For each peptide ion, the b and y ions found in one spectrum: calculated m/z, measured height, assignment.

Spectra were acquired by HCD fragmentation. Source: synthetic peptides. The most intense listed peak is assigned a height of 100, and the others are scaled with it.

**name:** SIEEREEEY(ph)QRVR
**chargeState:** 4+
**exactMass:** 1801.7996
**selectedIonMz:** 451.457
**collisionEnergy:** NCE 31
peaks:
175.119 : 4 "y1+"
201.123 : 4 "b2+"
215.648 : 1 "y3++"
274.187 : 1 "y2+"
401.192 : 4 "y5++"
448.873 : 7 "y9+++"
465.713 : 3 "y6++"
491.888 : 14 "y10+++"
530.235 : 1 "y7++"
534.902 : 100 "y11+++"
572.596 : 13 "y12+++"
594.756 : 2 "y8++"

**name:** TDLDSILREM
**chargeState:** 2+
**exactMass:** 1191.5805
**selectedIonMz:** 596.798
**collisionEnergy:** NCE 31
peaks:
150.058 : 10 "y1+"
217.082 : 80 "b2+"
279.101 : 2 "y2+"
330.166 : 14 "b3+"
435.202 : 28 "y3+"
445.193 : 14 "b4+"
457.751 : 1 "b8++"
488.760 : 2 "y8++"
532.225 : 6 "b5+"
548.286 : 64 "y4+"
645.309 : 4 "b6+"
661.370 : 24 "y5+"
748.402 : 82 "y6+"
863.429 : 100 "y7+"
914.494 : 8 "b8+"
976.513 : 53 "y8+"
1043.537 : 4 "b9+"
1091.540 : 9 "y9+"

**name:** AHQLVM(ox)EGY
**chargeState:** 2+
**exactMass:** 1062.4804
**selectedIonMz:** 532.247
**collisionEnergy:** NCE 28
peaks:
182.081 : 98 "y1+"
209.103 : 21 "b2+"
239.103 : 65 "y2+"
275.161 : 5 "b5++"
337.162 : 39 "b3+"
348.679 : 28 "b6++"
368.145 : 13 "y3+"
413.200 : 20 "b7++"
441.711 : 16 "b8++"
450.246 : 57 "b4+"
515.181 : 27 "y4+"
549.314 : 100 "b5+"
614.249 : 4 "y5+"
696.350 : 72 "b6+"
727.333 : 1 "y6+"
825.392 : 46 "b7+"
882.414 : 57 "b8+"

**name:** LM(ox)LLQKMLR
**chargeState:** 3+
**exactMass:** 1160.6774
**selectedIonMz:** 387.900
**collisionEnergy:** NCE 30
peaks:
175.119 : 11 "y1+"
261.127 : 54 "b2+"
274.173 : 1 "y4++"
288.203 : 9 "y2+"
338.202 : 14 "y5++"
374.211 : 44 "b3+"
394.744 : 29 "y6++"
419.243 : 17 "y3+"
451.286 : 28 "y7++"
487.295 : 9 "b4+"
524.804 : 26 "y8++"
547.338 : 74 "y4+"
615.353 : 2 "b5+"
675.397 : 100 "y5+"
788.481 : 59 "y6+"
901.565 : 10 "y7+"

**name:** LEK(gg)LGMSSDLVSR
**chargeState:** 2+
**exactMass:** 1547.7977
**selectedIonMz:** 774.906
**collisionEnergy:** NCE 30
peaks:
175.119 : 3 "y1+"
243.134 : 3 "b2+"
262.151 : 8 "y2+"
361.219 : 3 "y3+"
474.303 : 8 "y4+"
485.272 : 32 "b3+"
589.330 : 7 "y5+"
598.356 : 13 "b4+"
653.843 : 18 "y11++"
676.362 : 7 "y6+"
718.364 : 5 "y12++"
763.394 : 23 "y7+"
786.418 : 3 "b6+"
873.450 : 1 "b7+"
894.435 : 13 "y8+"
951.456 : 100 "y9+"
1064.541 : 54 "y10+"
1287.661 : 1 "b11+"
1306.678 : 6 "y11+"

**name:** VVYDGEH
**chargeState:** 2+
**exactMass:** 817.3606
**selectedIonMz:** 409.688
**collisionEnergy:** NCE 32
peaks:
156.077 : 100 "y1+"
199.144 : 23 "b2+"
285.119 : 9 "y2+"
342.141 : 36 "y3+"
457.168 : 23 "y4+"
620.231 : 54 "y5+"
719.299 : 8 "y6+"

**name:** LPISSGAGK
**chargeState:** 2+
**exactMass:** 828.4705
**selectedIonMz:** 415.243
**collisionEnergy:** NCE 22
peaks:
211.144 : 12 "b2+"
310.174 : 2 "y7++"
324.228 : 2 "b3+"
358.701 : 100 "y8++"
419.225 : 2 "y5+"
506.257 : 8 "y6+"
619.341 : 10 "y7+"
716.394 : 7 "y8+"

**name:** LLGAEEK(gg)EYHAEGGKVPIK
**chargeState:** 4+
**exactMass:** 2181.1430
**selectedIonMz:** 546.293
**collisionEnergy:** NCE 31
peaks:
147.113 : 12 "y1+"
227.175 : 27 "b2+"
284.197 : 4 "b3+"
357.250 : 24 "y3+"
449.771 : 5 "y9++"
456.318 : 3 "y4+"
518.301 : 14 "y10++"
523.951 : 2 "y13+++"
566.965 : 9 "y14+++"
599.833 : 17 "y11++"
609.307 : 5 "b16+++"
609.979 : 12 "y15+++"
633.658 : 20 "y16+++"
641.658 : 5 "b17+++"
652.666 : 100 "y17+++"
664.354 : 20 "y12++"
690.360 : 34 "y18+++"
698.456 : 12 "y7+"
785.423 : 33 "y13++"
827.499 : 9 "y8+"
849.944 : 31 "y14++"
898.536 : 13 "y9+"
914.465 : 23 "y15++"
949.984 : 3 "y16++"
978.495 : 10 "y17++"

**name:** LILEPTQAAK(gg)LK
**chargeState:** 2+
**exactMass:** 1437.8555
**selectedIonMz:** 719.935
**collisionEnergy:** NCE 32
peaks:
147.113 : 14 "y1+"
227.175 : 53 "b2+"
340.259 : 14 "b3+"
469.302 : 5 "b4+"
485.788 : 29 "y8++"
502.335 : 9 "y3+"
573.372 : 11 "y4+"
644.409 : 9 "y5+"
772.468 : 9 "y6+"
873.515 : 8 "y7+"
970.568 : 100 "y8+"
1099.611 : 22 "y9+"
1212.695 : 23 "y10+"